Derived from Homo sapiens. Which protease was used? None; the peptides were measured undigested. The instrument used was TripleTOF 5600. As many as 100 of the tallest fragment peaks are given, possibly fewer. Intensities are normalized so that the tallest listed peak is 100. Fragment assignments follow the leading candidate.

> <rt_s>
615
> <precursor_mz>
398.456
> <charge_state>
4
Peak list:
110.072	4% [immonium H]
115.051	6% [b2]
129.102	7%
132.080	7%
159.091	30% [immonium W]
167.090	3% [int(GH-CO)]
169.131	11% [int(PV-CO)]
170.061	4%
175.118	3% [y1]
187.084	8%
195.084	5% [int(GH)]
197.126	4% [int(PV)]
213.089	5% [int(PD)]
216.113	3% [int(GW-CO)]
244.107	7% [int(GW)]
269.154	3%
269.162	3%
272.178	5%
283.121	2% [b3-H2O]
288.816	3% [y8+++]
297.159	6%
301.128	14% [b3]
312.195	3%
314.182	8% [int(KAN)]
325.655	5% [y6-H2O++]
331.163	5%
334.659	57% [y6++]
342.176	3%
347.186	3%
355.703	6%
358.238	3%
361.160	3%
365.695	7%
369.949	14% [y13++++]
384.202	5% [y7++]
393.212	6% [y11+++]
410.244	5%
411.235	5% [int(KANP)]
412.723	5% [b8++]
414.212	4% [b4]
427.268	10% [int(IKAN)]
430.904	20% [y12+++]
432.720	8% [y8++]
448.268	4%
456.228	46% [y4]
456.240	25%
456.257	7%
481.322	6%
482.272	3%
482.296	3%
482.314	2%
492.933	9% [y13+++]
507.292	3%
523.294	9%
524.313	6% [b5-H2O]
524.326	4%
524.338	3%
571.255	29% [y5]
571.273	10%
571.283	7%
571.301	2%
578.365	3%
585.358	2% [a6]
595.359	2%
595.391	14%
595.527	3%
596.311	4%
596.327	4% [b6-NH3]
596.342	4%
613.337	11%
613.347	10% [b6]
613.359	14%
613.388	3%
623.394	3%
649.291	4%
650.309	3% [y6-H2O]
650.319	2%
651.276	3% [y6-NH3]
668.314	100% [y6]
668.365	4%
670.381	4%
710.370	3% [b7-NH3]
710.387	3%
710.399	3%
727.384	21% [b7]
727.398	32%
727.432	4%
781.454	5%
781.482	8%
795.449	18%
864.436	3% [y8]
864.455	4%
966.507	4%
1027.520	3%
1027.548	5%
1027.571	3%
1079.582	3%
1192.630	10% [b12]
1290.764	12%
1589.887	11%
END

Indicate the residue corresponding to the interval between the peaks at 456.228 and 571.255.
The residue matching the gap of 115.027 is aspartate (D), residue mass 115.027.

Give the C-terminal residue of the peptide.
It is arginine (R).

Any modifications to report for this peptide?
Modifications to report: none.

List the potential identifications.
GGWIKANPVPDGHSR - confident, 99%